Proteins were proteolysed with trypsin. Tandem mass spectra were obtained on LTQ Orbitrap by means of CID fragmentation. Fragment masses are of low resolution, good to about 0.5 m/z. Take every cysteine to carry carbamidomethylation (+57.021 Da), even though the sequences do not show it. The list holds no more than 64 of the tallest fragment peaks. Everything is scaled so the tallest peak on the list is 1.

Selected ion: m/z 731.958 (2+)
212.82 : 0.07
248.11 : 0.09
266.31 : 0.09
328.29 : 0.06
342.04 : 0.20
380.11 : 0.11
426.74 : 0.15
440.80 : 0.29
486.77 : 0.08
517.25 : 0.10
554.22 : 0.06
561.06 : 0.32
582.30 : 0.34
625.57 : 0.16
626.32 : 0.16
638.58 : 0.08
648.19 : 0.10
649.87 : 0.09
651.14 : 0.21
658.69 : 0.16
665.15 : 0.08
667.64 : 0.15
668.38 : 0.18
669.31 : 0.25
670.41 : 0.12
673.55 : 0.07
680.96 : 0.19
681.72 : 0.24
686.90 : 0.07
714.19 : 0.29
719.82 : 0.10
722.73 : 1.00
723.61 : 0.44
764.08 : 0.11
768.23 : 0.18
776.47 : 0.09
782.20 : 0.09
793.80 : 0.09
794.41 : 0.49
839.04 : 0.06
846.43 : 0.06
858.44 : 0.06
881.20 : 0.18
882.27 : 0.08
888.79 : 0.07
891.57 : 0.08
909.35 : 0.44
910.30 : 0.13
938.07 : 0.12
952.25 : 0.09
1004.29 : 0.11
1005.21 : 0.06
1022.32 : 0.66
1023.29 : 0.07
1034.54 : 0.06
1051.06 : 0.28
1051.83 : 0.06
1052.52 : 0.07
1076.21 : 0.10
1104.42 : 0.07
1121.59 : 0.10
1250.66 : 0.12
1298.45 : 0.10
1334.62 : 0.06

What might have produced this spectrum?
VLEVLDLVGLKHK, probability 99%

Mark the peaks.
722.73 → prec-H2O++
1022.32 → y9+
794.41 → y7+
909.35 → y8+
582.30 → y5+
561.06 → y10++
669.31 → b6+
651.14 → b6-H2O+
342.04 → b3+
881.20 → b8+
658.69 → b12++
910.30 → y8+ isotope
1250.66 → y11+
670.41 → b6+ isotope
1121.59 → y10+
782.20 → b7+
882.27 → b8+ isotope
1104.42 → y10-NH3+
212.82 → b2+
1023.29 → y9+ isotope
554.22 → b5+

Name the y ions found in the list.
y5, y7, y8, y9, y10 and y11.

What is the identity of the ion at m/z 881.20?
At m/z 881.20: b8+, corresponding to the first 8 residues (VLEVLDLV), charge 1+.

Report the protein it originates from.
Cell division ATP-binding protein FtsE (ftsE, A0A2T5IMJ0), residues 118 to 130.